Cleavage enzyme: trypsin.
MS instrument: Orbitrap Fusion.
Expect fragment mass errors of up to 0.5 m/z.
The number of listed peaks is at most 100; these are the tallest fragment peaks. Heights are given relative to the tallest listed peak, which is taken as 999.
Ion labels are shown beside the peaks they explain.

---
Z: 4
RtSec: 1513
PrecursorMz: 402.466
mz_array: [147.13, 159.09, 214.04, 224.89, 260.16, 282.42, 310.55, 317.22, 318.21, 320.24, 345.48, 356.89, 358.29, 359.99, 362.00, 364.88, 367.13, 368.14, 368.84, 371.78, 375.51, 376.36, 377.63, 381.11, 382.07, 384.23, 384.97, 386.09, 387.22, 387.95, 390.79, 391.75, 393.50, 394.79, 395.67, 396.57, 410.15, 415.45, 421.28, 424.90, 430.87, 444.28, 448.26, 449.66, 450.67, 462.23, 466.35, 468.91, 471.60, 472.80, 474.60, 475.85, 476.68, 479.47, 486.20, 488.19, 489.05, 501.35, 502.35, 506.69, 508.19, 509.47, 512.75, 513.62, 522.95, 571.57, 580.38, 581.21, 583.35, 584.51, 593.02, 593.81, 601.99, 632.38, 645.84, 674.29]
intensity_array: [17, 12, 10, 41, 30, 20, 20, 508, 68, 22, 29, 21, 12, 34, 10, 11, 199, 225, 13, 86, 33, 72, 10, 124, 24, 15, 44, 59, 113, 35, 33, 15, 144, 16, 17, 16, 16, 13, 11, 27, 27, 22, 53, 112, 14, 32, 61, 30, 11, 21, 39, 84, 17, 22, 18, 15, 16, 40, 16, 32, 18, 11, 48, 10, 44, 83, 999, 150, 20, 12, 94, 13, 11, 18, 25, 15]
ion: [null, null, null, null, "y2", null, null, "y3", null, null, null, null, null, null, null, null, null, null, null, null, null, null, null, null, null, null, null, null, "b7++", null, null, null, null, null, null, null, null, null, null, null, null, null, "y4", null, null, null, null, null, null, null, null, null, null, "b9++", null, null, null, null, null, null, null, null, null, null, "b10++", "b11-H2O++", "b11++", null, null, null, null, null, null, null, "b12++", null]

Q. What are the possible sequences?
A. ALHNTVHLASDMGIK (prob. 0.99)

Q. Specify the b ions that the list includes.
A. b7, b9, b10, b11 and b12.

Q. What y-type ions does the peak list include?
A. y2, y3 and y4.

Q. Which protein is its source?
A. Isoprenyl transferase (B2M23_15015, A0AAC9QW86), residues 45 to 59 (not unique: other genes encoding it, 1).

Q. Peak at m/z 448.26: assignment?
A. m/z 448.26 is identified as y4, representing the last 4 residues (MGIK), charge 1+.